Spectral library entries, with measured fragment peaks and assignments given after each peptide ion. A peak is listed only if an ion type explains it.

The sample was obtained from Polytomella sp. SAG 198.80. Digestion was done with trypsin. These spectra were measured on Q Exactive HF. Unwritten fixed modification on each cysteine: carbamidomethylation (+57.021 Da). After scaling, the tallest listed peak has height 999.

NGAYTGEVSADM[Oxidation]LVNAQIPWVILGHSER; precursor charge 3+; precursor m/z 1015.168
243.11;26 b3
383.21;10 internal PWV
528.25;12 y4
585.27;49 y5
597.32;29 y10++
698.36;59 y6
792.35;11 b8
811.44;89 y7
910.51;60 y8
1096.58;50 y9
1193.64;999 y10
1306.72;116 y11
1434.77;94 y12
1505.81;87 y13
1619.87;228 y14
1718.93;61 y15
Confidence: near certain, 99%

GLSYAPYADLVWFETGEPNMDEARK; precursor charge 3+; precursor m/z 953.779
136.08;22 imm. Y
332.16;30 internal YAP
447.18;107 internal PYAD
480.73;22 y8++
503.29;39 y4
560.27;109 internal PYADL
659.34;96 internal PYADLV
855.38;50 y14++
863.40;40 y7
942.43;41 y8-H2O
960.45;415 y8
1054.49;29 y18++
1089.49;52 y9
1146.51;196 y10
1184.54;203 y20++
1247.56;282 y11
1376.60;318 y12
1523.67;523 y13
1709.76;999 y14
1808.82;370 y15
Confidence: near certain, 99%